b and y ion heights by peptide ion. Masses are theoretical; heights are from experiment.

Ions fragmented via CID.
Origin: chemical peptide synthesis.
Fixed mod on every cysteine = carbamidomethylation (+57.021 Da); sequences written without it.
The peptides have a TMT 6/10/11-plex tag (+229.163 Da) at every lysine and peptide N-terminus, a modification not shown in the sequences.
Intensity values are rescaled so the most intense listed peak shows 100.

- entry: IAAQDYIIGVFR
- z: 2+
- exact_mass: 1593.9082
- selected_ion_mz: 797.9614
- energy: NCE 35
#m/z | Intensity | assignment
1420.804 | 7 | b11
1273.735 | 10 | b10
1252.668 | 63 | y11
1181.631 | 26 | y10
1174.667 | 9 | b9
1117.646 | 17 | b8
1110.594 | 16 | y9
1004.561 | 27 | b7
982.536 | 14 | y8
891.477 | 24 | b6
867.509 | 100 | y7
728.414 | 96 | b5
704.445 | 6 | y6
613.387 | 10 | b4
591.361 | 11 | y5
485.328 | 14 | b3
478.277 | 10 | y4
421.256 | 1 | y3
414.291 | 21 | b2
343.254 | 26 | b1
322.187 | 3 | y2

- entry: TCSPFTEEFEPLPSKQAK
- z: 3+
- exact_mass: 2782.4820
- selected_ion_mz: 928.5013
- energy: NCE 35
#m/z | Intensity | assignment
1667.782 | 15 | b12
1602.962 | 2 | y10
1554.698 | 1 | b11
1457.646 | 49 | b10
1455.894 | 5 | y9
1328.603 | 23 | b9
1326.851 | 40 | y8
1229.798 | 5 | y7
1227.143 | 15 | y17++
1204.614 | 17 | b17++
1181.535 | 31 | b8
1169.095 | 12 | b16++
1147.128 | 7 | y16++
1116.714 | 57 | y6
1105.066 | 14 | b15++
1103.612 | 26 | y15++
1055.085 | 2 | y14++
1052.492 | 17 | b7
1019.661 | 5 | y5
981.551 | 4 | y13++
932.629 | 2 | y4
923.449 | 1 | b6
866.506 | 13 | y11++
822.402 | 18 | b5
801.985 | 22 | y10++
728.450 | 10 | y9++
663.929 | 82 | y8++
615.403 | 4 | y7++
578.281 | 20 | b3
575.371 | 9 | y3
558.861 | 100 | y6++
510.334 | 1 | y5++
491.249 | 7 | b2
466.818 | 4 | y4++
447.313 | 6 | y2
376.276 | 11 | y1
331.218 | 4 | b1

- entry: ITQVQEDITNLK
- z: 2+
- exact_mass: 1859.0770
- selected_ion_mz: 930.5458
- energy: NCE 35
#m/z | Intensity | assignment
1517.837 | 53 | y11
1484.816 | 23 | b11
1416.790 | 13 | y10
1371.732 | 18 | b10
1288.731 | 33 | y9
1257.689 | 12 | b9
1189.663 | 52 | y8
1156.641 | 25 | b8
1061.604 | 30 | y7
1043.557 | 100 | b7
932.561 | 1 | y6
817.534 | 84 | y5
799.488 | 38 | b5
704.450 | 41 | y4
671.429 | 45 | b4
644.869 | 2 | y9++
603.403 | 24 | y3
572.361 | 50 | b3
489.360 | 23 | y2
444.302 | 17 | b2
376.276 | 31 | y1
343.254 | 25 | b1

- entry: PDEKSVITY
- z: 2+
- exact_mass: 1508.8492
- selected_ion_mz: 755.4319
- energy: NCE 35
#m/z | Intensity | assignment
1227.735 | 3 | b7
1183.641 | 2 | y8
1114.651 | 4 | b6
1068.614 | 33 | y7
1015.582 | 1 | b5
939.571 | 10 | y6
928.550 | 2 | b4
664.895 | 59 | b8++
614.371 | 100 | b7++
592.324 | 3 | y8++
571.292 | 9 | b3
557.829 | 93 | b6++
534.811 | 4 | y7++
508.295 | 29 | b5++
464.779 | 5 | b4++
442.250 | 38 | b2
283.129 | 1 | y2

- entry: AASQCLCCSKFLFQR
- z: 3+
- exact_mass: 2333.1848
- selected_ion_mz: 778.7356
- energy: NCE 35
#m/z | Intensity | assignment
1474.750 | 6 | y9
1314.719 | 6 | y8
1180.511 | 9 | b8
1154.688 | 9 | y7
1080.544 | 100 | b14++
1067.656 | 6 | y6
1020.480 | 12 | b7
1017.500 | 76 | y14++
1016.515 | 58 | b13++
981.981 | 55 | y13++
942.980 | 36 | b12++
938.465 | 21 | y12++
886.438 | 42 | b11++
874.436 | 24 | y11++
860.450 | 21 | b6
812.904 | 33 | b10++
794.420 | 6 | y10++
747.366 | 73 | b5
737.878 | 21 | y9++
710.398 | 21 | y5
657.863 | 12 | y8++
587.335 | 15 | b4
577.848 | 18 | y7++
563.330 | 12 | y4
534.332 | 6 | y6++
459.276 | 9 | b3
450.246 | 15 | y3
372.244 | 12 | b2
303.178 | 12 | y2
301.207 | 15 | b1

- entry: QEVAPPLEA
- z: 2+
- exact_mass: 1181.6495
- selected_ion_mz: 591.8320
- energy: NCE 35
#m/z | Intensity | assignment
964.567 | 14 | b7
825.435 | 2 | y8
754.430 | 3 | b5
696.393 | 3 | y7
657.377 | 100 | b4
597.324 | 1 | y6
586.340 | 4 | b3
526.287 | 76 | y5
487.271 | 3 | b2
429.234 | 2 | y4
358.229 | 4 | b1
219.098 | 2 | y2

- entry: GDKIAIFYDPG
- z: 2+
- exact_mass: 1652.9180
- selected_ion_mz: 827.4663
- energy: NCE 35
#m/z | Intensity | assignment
1481.840 | 1 | b9
1252.714 | 2 | y9
1056.682 | 2 | b6
943.598 | 1 | b5
789.950 | 3 | b10++
741.424 | 100 | b9++
683.910 | 9 | b8++
602.379 | 8 | b7++
528.845 | 5 | b6++
472.302 | 3 | b5++
402.219 | 2 | b2

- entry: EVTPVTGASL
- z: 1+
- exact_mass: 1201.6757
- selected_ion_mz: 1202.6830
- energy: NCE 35
#m/z | Intensity | assignment
1071.588 | 60 | b9
984.556 | 100 | b8
913.519 | 42 | b7
856.498 | 41 | b6
844.477 | 1 | y9
755.450 | 71 | b5
745.409 | 7 | y8
656.382 | 4 | b4
644.361 | 21 | y7
559.329 | 86 | b3
458.281 | 31 | b2
448.240 | 3 | y5
359.213 | 13 | b1

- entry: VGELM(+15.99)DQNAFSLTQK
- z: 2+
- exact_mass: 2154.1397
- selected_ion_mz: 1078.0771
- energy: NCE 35
#m/z | Intensity | assignment
1265.705 | 100 | y9
1023.604 | 25 | y7
952.567 | 25 | y6
890.449 | 75 | b6
805.498 | 50 | y5
628.387 | 25 | b4
605.382 | 50 | y3
515.303 | 50 | b3
504.334 | 25 | y2
376.276 | 25 | y1

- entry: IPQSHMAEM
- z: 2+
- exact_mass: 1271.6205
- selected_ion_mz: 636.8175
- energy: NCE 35
#m/z | Intensity | assignment
994.534 | 2 | b7
930.381 | 9 | y8
923.497 | 3 | b6
792.457 | 11 | b5
705.269 | 2 | y6
655.398 | 7 | b4
618.237 | 4 | y5
568.366 | 5 | b3
562.292 | 100 | b8++
497.771 | 48 | b7++
481.179 | 2 | y4
462.252 | 33 | b6++
396.732 | 31 | b5++
343.254 | 8 | b1